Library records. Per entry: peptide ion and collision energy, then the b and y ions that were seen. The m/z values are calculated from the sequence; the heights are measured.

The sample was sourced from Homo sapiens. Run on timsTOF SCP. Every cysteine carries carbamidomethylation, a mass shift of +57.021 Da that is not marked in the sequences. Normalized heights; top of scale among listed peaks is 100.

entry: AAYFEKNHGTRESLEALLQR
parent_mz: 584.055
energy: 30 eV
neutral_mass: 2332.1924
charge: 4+
Mz: [303.178,306.145,416.262,529.346,600.383,607.846,638.315,658.370,686.881,729.425,746.352,755.410,802.894,812.432,824.394,842.509,867.416,876.479,902.934,929.541,941.000,959.476,1058.584,1214.685]
rel_int: [36,24,25,70,72,22,21,30,36,44,21,100,3,68,8,11,18,34,25,8,21,23,20,11]
assignment: ["y2+","b3+","y3+","y4+","y5+","y10++","b11++","y11++","y12++","y6+","b13++","y13++","b14++","y14++","b7+","y7+","b15++","y15++","b16++","y8+","y16++","b17++","y9+","y10+"]

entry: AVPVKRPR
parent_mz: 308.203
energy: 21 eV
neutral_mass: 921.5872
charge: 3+
Mz: [272.172,328.222,376.748,426.282,428.273,556.368]
rel_int: [57,45,95,100,41,36]
assignment: ["y2+","y5++","y6++","y7++","y3+","y4+"]

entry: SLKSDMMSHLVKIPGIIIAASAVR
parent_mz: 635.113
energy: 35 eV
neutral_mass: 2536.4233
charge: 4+
Mz: [329.218,345.224,416.250,432.257,503.294,509.228,531.277,565.770,574.331,615.305,662.318,679.352,687.415,735.894,784.420,793.358,800.499,812.931,869.473,880.390,926.015,970.604,1017.449,1067.657,1130.533,1229.602]
rel_int: [9,6,6,21,28,30,12,10,100,9,11,9,45,13,6,10,25,11,7,4,13,2,4,5,11,2]
assignment: ["b3+","y3+","b4+","y4+","y5+","b9++","b5+","b10++","y6+","b11++","b6+","b12++","y7+","b13++","b14++","b7+","y8+","b15++","b16++","b8+","b17++","y10+","b9+","y11+","b10+","b11+"]

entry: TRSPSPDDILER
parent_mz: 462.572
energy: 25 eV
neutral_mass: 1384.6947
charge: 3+
Mz: [417.246,529.273,530.330,645.357,857.436]
rel_int: [100,49,66,80,51]
assignment: ["y3+","b5+","y4+","y5+","y7+"]

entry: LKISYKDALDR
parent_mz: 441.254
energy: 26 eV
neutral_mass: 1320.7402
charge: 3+
Mz: [242.186,440.730,474.267,589.294,604.835,717.389,880.452,967.484]
rel_int: [63,78,58,100,75,21,49,46]
assignment: ["b2+","y7++","y4+","y5+","y10++","y6+","y7+","y8+"]

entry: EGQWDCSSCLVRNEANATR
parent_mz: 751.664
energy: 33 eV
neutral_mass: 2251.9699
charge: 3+
Mz: [315.130,347.204,466.239,501.209,515.773,532.284,572.315,616.236,652.330,661.326,695.846,739.362,775.369,819.378,876.891,950.331,969.931]
rel_int: [100,56,60,29,54,41,73,34,59,33,47,85,37,87,59,8,53]
assignment: ["b3+","y3+","y8++","b4+","y9++","y5+","y10++","b5+","y11++","y6+","y12++","y13++","y7+","y14++","y15++","b8+","y16++"]